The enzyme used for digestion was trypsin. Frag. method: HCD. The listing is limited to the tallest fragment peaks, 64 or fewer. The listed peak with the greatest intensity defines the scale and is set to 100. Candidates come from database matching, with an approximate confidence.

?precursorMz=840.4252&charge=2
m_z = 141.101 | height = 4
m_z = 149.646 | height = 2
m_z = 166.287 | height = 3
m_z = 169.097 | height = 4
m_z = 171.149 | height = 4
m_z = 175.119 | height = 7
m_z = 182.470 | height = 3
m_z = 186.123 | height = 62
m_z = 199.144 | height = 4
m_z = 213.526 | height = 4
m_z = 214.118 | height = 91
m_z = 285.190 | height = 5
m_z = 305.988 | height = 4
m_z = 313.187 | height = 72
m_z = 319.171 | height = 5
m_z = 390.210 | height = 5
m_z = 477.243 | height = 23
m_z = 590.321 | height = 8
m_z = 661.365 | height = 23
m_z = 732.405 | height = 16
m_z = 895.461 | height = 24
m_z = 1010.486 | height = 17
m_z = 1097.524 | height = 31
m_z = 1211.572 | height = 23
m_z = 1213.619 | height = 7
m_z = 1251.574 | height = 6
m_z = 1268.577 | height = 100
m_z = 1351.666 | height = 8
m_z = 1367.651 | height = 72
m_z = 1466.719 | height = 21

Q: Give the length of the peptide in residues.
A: Its length is 17 residues.

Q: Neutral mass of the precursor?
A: 1678.836 Da = 2 × (m/z − 1.00728).

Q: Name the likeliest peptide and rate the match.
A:
1) NVVVGNSDYAALSAGSR (99%)

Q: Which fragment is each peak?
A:
1268.58 y13
214.12 b2
1367.65 y14
313.19 b3
186.12 a2
1097.52 y11
895.46 y9
661.37 y7
1211.57 y12
477.24 y5
1466.72 y15
1010.49 y10
732.41 y8
590.32 y6
175.12 y1
1251.57 y13-NH3
319.17 y3
285.19 a3
390.21 y4
171.15 internal VV-CO
199.14 internal VV

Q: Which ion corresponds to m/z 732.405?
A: That's y8 at m/z 732.405, in other words the last 8 residues (AALSAGSR), charge 1+.

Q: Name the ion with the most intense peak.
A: The identity of the m/z 1268.577 peak is y13: the last 13 residues (GNSDYAALSAGSR), charge 1+.